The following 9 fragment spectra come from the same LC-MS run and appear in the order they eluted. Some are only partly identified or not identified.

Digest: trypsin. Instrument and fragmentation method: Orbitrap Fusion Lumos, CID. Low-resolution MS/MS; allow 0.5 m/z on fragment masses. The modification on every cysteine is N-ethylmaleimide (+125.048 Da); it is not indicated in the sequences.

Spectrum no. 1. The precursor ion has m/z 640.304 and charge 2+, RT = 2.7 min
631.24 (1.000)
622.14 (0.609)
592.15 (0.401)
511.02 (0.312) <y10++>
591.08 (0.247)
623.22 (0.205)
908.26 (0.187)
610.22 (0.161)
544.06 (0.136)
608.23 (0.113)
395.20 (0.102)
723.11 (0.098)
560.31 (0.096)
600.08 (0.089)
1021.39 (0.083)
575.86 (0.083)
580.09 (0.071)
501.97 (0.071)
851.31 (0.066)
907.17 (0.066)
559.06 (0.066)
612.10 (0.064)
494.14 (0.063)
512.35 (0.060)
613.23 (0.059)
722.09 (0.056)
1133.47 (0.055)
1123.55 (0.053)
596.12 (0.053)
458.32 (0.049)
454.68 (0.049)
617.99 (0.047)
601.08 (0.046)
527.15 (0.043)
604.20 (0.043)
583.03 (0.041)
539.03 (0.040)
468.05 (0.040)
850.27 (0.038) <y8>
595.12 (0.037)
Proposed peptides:
1) EELGGAYTHSSK selected as M+1, probability 99%
Modifications: none
Calculated mass: 1277.5888 Da
Precursor neutral mass: 1278.593 Da (M+1 peak)
Residues the ladder does not order: L3-G4, G5-K12

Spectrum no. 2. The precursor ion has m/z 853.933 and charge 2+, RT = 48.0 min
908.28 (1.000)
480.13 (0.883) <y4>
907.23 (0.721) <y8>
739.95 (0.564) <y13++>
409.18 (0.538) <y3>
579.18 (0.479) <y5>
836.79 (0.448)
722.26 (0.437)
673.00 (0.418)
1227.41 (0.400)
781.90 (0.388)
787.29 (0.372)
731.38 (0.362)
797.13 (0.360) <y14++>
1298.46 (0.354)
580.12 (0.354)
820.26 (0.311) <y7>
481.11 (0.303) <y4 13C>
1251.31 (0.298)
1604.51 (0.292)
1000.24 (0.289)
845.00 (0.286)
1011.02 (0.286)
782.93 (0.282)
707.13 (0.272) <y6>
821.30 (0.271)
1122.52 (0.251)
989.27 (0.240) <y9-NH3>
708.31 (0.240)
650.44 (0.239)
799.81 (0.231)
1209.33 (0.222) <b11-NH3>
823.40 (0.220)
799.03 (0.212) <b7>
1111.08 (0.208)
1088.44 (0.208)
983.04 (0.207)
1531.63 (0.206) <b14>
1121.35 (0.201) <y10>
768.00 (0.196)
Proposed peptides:
1) INQNDDVSLQVAYAR selected as M+1, probability 70%
2) IN[Deamidated]QNDDVSLQVAYAR, probability 20%
3) INQN[Deamidated]DDVSLQVAYAR, probability 5%
Deamidation and a 13C precursor both add about 1 Da.
Precursor neutral mass: 1705.851 Da (M+1 peak)

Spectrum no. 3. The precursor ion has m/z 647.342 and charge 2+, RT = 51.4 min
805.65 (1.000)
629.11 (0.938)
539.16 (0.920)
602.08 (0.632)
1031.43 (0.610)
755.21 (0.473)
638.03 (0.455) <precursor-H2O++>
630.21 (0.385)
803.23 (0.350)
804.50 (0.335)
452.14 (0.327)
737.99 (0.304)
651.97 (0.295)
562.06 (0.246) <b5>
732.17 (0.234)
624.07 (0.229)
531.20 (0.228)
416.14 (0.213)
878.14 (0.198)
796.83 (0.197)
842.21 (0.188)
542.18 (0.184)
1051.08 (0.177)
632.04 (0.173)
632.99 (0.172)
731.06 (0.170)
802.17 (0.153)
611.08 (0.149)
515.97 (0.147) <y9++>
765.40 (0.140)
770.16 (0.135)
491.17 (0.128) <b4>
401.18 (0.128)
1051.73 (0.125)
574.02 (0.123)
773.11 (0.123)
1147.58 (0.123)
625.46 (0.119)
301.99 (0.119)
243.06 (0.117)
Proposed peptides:
1) YVDLAVNEEIK selected as M+1, probability 40%
2) YVDLAVN[Deamidated]EEIK, probability 5%
3) something else, probability 55%
Deamidation and a 13C precursor both add about 1 Da.
Precursor neutral mass: 1292.669 Da (M+1 peak)

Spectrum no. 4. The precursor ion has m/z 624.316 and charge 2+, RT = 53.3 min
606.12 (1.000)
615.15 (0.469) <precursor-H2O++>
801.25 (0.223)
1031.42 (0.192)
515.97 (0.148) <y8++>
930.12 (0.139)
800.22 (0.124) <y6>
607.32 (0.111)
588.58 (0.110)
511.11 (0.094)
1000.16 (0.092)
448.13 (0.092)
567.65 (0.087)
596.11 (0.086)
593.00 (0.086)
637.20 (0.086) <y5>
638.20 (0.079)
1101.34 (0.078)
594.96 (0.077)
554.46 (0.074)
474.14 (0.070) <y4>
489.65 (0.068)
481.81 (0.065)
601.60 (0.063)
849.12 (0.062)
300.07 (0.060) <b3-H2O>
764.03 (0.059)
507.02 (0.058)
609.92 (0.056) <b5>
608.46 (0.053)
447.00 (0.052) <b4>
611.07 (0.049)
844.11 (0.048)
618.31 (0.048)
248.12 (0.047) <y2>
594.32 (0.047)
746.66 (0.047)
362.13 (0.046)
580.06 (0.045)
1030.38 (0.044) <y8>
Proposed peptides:
1) DTTEYYLLTK selected as M+1, probability 99%
Modifications: none
Calculated mass: 1245.6129 Da
Precursor neutral mass: 1246.617 Da (M+1 peak)
Residues the ladder does not order: D1-T2, T3-E4, T9-K10

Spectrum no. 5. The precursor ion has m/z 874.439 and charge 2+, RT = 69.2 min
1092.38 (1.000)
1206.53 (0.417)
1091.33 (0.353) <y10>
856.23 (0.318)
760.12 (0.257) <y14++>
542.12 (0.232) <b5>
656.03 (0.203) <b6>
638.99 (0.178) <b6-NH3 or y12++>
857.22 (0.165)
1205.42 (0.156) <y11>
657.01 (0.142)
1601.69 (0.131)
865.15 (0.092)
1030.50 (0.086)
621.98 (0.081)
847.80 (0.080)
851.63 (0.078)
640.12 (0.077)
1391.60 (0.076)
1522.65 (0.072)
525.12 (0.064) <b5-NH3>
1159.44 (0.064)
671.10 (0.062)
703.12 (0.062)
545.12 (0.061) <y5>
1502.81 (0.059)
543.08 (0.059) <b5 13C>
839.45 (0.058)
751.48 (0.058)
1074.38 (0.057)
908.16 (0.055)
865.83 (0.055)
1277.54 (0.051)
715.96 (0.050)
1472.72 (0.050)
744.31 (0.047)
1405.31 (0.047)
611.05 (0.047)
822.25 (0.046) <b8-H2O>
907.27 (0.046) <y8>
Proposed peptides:
1) DLQNANPSSFQDALVK selected as M+1, probability 75%
2) DLQNAN[Deamidated]PSSFQDALVK, probability 15%
3) something else, probability 10%
Deamidation and a 13C precursor both add about 1 Da.
Precursor neutral mass: 1746.863 Da (M+1 peak)

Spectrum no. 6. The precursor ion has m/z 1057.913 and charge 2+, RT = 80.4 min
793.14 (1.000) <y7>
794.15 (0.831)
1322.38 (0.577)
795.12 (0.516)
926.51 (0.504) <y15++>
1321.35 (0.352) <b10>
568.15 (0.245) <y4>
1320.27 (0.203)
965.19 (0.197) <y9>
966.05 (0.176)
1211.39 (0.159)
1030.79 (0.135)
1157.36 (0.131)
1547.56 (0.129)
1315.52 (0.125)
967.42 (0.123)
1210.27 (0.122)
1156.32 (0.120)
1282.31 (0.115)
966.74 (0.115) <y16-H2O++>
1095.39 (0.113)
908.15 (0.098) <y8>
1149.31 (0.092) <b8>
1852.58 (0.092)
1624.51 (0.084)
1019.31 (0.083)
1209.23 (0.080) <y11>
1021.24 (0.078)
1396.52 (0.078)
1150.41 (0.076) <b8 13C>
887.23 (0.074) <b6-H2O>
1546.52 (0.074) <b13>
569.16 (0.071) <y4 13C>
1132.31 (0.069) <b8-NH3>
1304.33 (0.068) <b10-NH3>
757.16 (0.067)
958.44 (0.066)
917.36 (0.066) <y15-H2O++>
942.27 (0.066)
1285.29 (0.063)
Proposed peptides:
1) YVCCN[Deamidated]ADEGDPGAFMDR selected as M+1, probability 60%
2) YVCCNADEGDPGAFMDR selected as M+2, probability 30%
3) something else, probability 10%
Deamidation and a 13C precursor both add about 1 Da.
Precursor neutral mass: 2113.811 Da (M+1 peak)

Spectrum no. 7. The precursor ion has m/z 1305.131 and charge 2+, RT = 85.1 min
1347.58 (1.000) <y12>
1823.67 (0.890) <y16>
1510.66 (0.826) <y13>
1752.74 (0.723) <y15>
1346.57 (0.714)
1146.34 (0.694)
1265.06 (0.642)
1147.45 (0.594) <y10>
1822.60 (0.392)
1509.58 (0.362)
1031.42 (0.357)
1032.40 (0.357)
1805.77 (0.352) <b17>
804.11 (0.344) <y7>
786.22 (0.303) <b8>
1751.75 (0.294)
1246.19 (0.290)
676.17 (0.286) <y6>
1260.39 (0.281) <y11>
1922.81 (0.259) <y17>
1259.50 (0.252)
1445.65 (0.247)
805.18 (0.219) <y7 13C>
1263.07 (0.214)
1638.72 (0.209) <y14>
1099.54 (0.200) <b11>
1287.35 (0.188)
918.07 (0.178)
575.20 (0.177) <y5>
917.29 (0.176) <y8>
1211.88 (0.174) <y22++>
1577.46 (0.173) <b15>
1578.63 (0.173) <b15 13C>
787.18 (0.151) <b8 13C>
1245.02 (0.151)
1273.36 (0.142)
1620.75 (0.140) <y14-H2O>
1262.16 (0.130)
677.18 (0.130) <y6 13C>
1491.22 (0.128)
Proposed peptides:
1) VSGDVNDVANQYSLDN[Deamidated]LQTEVTAR, probability 55%
2) VSGDVNDVANQYSLDNLQTEVTAR selected as M+1, probability 30%
3) something else, probability 15%
Deamidation and a 13C precursor both add about 1 Da.
Precursor neutral mass: 2608.247 Da

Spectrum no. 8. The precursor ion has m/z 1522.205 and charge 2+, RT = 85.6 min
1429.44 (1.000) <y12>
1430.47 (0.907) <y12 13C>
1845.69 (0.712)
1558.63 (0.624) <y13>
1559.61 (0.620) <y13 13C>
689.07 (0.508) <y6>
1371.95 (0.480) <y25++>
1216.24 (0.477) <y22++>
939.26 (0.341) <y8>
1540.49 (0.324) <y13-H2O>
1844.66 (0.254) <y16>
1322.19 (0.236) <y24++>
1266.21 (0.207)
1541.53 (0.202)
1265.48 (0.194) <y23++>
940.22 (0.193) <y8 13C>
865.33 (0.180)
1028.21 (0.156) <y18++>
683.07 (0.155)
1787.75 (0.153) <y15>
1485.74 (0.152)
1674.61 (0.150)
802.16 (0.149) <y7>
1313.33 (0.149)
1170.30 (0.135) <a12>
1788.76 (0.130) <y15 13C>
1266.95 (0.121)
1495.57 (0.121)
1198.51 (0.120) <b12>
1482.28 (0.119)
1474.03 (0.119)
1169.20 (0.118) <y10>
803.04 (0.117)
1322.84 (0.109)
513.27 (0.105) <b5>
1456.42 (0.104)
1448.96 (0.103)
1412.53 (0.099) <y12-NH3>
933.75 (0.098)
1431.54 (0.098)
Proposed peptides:
1) NADVLVSTTSPLGNDEPYTEHIGACGEK selected as M+1, probability 98%
Modifications: only the fixed ones
Calculated mass: 3041.3924 Da
Taxon: Mus musculus
Precursor neutral mass: 3042.395 Da (M+1 peak)
Residues the ladder does not order: N1-D3, S7-S10, P11-L12, N14-D15, P17-Y18, T19-E20, G23-K28

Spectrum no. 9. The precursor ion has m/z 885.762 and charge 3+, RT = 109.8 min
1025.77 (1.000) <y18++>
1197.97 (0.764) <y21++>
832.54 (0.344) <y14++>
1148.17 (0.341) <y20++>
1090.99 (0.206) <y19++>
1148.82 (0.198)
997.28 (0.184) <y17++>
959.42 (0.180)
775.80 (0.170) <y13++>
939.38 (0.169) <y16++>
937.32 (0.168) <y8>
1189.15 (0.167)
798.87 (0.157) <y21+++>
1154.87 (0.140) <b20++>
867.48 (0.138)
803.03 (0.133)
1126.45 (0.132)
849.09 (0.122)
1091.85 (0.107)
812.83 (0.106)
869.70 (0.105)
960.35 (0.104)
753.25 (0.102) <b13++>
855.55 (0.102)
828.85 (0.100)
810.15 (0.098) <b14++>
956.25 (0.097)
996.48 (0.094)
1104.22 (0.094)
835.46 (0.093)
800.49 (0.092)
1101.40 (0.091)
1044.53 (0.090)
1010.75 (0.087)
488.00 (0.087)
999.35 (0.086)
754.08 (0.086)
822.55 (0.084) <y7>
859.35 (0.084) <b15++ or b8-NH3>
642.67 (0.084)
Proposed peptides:
1) IFVNMGDVDIRDENVDVDNFISK selected as M+1, probability 90%
2) IFVN[Deamidated]MGDVDIRDENVDVDNFISK, probability 5%
Deamidation and a 13C precursor both add about 1 Da.
Modifications: none
Calculated mass: 2653.2694 Da
Precursor neutral mass: 2654.264 Da (M+1 peak)
Residues the ladder does not order: I1-F2, V8-D9, R11-E13, V17-F20, I21-K23